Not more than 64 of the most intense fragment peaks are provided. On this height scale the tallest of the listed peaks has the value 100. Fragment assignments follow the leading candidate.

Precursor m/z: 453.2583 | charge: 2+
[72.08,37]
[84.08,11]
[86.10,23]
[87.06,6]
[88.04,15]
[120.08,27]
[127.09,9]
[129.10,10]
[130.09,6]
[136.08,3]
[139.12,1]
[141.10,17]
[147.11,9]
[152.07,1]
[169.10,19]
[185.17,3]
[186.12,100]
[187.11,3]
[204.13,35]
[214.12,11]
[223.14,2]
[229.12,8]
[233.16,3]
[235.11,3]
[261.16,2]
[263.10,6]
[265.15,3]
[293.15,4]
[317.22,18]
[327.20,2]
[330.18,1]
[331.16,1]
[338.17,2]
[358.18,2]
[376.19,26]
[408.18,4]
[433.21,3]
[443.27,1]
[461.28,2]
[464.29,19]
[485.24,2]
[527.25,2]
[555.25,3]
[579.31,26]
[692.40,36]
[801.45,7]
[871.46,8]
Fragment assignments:
imm. V	72.08
imm. K-NH3	84.08
imm. L/I	86.10
a1	87.06
imm. D	88.04
imm. F	120.08
y1-H2O	129.10
y1-NH3	130.09
y1	147.11
a2	186.12
y2-NH3	187.11
y2	204.13
b2	214.12
internal LD	229.12
internal FL-CO	233.16
internal DF-CO	235.11
internal FL	261.16
internal DF	263.10
y3	317.22
b3	327.20
internal LDF	376.19
internal DFLG	433.21
y4	464.29
y5	579.31
y6	692.40
Top candidate: NVLDFLGK [99%]
Modified residues: none
Elemental formula: C42H68N10O12
Calculated monoisotopic mass: 904.5018 Da
Explained intensity: 82%
Backbone bonds with an ion: 6 of 7

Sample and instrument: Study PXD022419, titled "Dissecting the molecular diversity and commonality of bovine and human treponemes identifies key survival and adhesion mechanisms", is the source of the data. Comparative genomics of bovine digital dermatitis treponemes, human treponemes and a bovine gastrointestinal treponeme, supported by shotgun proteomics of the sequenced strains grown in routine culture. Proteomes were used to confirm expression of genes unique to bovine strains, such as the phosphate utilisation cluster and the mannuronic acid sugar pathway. Sample conditions: organism: Treponema phagedenis; material: cell pellet. Proteins were digested with trypsin. Data were collected on Q Exactive.